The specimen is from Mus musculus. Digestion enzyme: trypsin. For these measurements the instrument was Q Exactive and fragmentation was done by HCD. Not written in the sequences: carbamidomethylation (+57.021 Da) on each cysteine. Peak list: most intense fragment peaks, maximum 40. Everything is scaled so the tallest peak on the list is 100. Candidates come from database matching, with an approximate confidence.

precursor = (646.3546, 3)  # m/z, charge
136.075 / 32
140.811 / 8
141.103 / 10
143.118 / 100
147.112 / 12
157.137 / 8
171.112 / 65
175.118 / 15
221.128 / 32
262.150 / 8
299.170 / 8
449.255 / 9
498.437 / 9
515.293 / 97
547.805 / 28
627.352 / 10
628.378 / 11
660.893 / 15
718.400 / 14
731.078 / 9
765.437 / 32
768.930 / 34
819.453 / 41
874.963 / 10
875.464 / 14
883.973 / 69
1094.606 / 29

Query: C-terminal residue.
Arginine, i.e. R.

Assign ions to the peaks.
175.12 = y1 +R | 262.15 = y2 +S | 515.29 = y5 +PGV | 628.38 = y6 +L | 765.44 = y7 +H | 1094.61 = y9 +SK[+114.0429] | 547.81 = y9^2 | 660.89 = y11^2 +II | 718.40 = y12^2 +D | 768.93 = y13^2 +T | 819.45 = y14^2 +T | 883.97 = y15^2 +E | 171.11 = b2 +AV | 874.96 = y15-H2O^2 | 875.46 = y15-NH3^2 | 143.12 = a2

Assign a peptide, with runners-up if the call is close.
AVETTDIISK[+114.0429]HLPGVSR 99%

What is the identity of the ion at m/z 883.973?
m/z 883.973 represents y15^2, namely the last 15 residues (ETTDIISKHLPGVSR), charge 2+.